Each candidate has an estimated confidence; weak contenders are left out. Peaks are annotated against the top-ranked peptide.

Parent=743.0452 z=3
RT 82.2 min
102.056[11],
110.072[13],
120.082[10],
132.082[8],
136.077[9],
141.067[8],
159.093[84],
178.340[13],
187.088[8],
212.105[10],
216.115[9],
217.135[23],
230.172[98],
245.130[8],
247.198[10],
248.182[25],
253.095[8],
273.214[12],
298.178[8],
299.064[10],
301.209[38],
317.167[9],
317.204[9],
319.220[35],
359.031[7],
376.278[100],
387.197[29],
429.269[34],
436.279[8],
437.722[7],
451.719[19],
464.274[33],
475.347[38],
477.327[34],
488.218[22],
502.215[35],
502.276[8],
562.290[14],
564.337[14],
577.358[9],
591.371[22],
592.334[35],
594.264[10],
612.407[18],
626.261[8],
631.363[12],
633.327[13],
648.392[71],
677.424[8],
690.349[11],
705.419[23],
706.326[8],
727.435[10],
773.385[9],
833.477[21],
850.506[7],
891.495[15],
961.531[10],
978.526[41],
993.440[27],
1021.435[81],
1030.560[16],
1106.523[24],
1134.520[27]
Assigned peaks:
376.278  y1
477.327  y2
591.371  y3
648.392  y4
891.495  y6
978.526  y7
317.204  b1
562.290  b4
633.327  b5
690.349  b6
631.363  y4-NH3
773.385  b7-H2O
102.056  E immonium
159.093  W immonium
230.172  cleaved tag
Proposed peptides:
- [TMT6plex]-SCAAAGTECLISGWGNTK[TMT6plex] [almost certain, 99%]
Modified residues: a TMT 6/10/11-plex tag on the N-terminus and a TMT 6/10/11-plex tag on K18
Formula: C89[13C]8H157N23[15N]2O30S2
Calculated monoisotopic mass: 2226.1179 Da
Source protein: Trypsin (P00761)

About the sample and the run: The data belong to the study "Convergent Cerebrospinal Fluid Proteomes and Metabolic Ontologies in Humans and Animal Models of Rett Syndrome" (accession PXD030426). Organisms in this study: Homo sapiens and Rattus norvegicus. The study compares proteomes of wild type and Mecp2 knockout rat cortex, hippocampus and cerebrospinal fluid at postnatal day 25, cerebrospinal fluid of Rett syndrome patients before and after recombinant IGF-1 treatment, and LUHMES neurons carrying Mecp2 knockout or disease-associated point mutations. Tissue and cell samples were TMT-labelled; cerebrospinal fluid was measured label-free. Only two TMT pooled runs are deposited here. Digestion enzyme: trypsin. The measurements used Orbitrap Fusion Lumos as the mass spectrometer and HCD for fragmentation.